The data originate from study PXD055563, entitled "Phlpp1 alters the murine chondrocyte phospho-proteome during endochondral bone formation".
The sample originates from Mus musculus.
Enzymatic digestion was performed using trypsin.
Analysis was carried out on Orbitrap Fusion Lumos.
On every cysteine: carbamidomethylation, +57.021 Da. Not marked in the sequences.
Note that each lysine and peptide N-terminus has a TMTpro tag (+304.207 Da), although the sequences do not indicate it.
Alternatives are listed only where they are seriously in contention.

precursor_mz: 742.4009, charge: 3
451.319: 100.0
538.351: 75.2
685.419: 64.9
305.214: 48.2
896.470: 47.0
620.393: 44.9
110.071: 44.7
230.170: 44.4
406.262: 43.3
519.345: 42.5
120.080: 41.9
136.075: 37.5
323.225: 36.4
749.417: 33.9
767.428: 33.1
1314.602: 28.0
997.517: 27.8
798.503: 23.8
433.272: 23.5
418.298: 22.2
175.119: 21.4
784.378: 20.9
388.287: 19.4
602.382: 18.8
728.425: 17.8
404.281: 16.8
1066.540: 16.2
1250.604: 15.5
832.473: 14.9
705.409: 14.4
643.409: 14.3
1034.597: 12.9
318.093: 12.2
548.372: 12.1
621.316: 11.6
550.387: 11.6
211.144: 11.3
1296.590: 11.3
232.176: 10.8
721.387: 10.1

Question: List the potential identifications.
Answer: TITM(ox)ETSDDLLFSK
Estimated confidence: firm

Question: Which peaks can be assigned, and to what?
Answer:
451.32 → y1
538.35 → y2
685.42 → y3
798.50 → y4
406.26 → b1
519.35 → b2
620.39 → b3
767.43 → b4
896.47 → b5
997.52 → b6
1314.60 → b9
602.38 → b3-18
749.42 → b4-18
832.47 → b5-64
1066.54 → b7-18
1250.60 → b9-64
1296.59 → b9-18
318.09 → internal-SDD
120.08 → immonium F
305.21 → cleaved tag

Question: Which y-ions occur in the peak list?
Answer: y1, y2, y3 and y4.